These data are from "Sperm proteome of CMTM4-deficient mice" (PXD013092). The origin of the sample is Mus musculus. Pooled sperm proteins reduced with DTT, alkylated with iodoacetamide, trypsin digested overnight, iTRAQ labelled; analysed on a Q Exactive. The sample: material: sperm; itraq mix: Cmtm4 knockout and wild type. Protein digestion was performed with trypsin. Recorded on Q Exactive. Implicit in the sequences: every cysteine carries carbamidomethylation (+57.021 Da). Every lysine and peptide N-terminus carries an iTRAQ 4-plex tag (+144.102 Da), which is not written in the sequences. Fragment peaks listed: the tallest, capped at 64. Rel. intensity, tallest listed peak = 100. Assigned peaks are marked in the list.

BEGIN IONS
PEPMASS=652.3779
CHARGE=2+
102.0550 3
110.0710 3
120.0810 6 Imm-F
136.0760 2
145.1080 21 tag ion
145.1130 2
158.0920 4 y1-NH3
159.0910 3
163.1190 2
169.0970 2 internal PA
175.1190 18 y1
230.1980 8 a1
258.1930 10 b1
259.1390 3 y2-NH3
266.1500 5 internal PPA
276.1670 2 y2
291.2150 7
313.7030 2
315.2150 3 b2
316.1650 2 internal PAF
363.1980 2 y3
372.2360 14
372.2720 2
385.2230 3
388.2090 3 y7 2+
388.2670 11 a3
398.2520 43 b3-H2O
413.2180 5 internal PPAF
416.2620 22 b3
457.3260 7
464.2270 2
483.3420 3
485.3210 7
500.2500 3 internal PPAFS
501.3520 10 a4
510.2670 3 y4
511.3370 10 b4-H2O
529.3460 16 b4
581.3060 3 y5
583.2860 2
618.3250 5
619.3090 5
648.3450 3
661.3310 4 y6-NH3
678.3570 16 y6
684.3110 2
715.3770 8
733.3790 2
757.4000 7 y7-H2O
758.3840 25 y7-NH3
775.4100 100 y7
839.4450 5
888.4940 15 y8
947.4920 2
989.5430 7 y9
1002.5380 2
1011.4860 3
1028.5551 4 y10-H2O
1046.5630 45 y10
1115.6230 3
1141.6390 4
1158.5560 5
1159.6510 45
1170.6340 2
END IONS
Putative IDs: {"LGTLPPAFSTR": "99%"}
Modified residues: only the fixed ones | Molecular formula: C57[13C]3H98N15[15N]O16 | Explained intensity: 73% | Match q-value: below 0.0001 | Protein match: Staphylococcal nuclease domain-containing protein 1 (Snd1, Q78PY7) | Residues whose order the peaks leave open: none